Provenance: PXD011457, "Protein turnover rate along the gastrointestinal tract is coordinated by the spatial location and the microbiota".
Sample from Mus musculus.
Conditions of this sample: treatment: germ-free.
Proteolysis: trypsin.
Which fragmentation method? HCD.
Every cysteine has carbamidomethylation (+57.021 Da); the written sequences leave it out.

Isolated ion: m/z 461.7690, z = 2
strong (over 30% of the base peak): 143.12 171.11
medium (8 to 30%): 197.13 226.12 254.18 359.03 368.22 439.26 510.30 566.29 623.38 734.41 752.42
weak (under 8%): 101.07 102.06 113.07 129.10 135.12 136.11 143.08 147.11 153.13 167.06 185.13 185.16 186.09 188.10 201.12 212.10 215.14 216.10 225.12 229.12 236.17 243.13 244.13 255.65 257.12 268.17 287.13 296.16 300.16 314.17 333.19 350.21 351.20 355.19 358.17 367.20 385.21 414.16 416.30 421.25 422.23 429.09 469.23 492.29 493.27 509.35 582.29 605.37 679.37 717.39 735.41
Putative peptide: AVELAANTK(+6.02), 99%
Formula: C33[13C]6H69N11O14 | Monoisotopic mass: 921.5227 Da | Precursor mass error: +0.8 ppm | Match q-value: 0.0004 | Protein: Transketolase (Tkt, P40142) | Location: 457-465 | Taxon: Mus musculus | Order not fixed by the main ion series: A1-V2
Assigned peaks: 102.06 = imm. E, 135.12 = y1-H2O, 136.11 = y1-NH3, 143.08 = AA internal, 143.12 = a2, 153.13 = y1, 171.11 = b2, 185.13 = LA internal, 186.09 = AN internal, 188.10 = NT-CO internal, 201.12 = VE-CO internal, 215.14 = EL-CO internal, 216.10 = NT internal, 225.12 = EL-H2O internal, 229.12 = VE internal, 236.17 = y2-H2O, 243.13 = EL internal, 254.18 = y2, 255.65 = y5++, 257.12 = AAN internal, 287.13 = ANT internal, 296.16 = ELA-H2O internal, 300.16 = b3, 314.17 = ELA internal, 350.21 = y3-H2O, 351.20 = y3-NH3, 358.17 = AANT internal, 368.22 = y3, 385.21 = ELAA internal, 421.25 = y4-H2O, 422.23 = y4-NH3, 439.26 = y4, 492.29 = y5-H2O, 493.27 = y5-NH3, 510.30 = y5, 605.37 = y6-H2O, 623.38 = y6, 734.41 = y7-H2O, 752.42 = y7